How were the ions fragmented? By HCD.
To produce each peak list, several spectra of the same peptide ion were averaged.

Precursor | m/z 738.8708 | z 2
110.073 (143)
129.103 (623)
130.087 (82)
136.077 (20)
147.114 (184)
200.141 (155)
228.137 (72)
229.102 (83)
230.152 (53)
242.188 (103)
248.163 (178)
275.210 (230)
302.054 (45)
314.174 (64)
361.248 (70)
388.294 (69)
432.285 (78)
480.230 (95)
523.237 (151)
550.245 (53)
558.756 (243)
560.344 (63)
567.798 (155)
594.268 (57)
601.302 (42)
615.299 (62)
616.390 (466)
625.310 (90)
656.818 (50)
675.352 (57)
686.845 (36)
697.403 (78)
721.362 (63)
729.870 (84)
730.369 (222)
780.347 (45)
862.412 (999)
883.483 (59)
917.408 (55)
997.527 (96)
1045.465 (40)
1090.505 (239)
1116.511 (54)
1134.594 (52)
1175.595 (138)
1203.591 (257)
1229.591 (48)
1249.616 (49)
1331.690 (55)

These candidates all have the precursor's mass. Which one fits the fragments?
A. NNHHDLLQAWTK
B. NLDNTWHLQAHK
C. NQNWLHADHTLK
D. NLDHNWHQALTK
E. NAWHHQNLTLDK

Pick D, NLDHNWHQALTK.

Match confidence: high
Peak labels: H immonium at 110.07; y1-H2O at 129.10; y1-NH3 at 130.09; y1 at 147.11; a2 at 200.14; b2 at 228.14; y2-H2O at 230.15; y2 at 248.16; y3 at 361.25; y4 at 432.29; internal-LDHN at 480.23; b8++ at 523.24; b9-NH3++ at 550.25; b9++ at 558.76; y5 at 560.34; y9++ at 567.80; b5 at 594.27; b10++ at 615.30; y10++ at 625.31; b11-H2O++ at 656.82; y6 at 697.40; parent-H2O++ at 729.87; parent-NH3++ at 730.37; b6 at 780.35; y7 at 883.48; b7 at 917.41; y8 at 997.53; b8 at 1045.47; b9 at 1116.51; y9 at 1134.59; b10 at 1229.59; y10 at 1249.62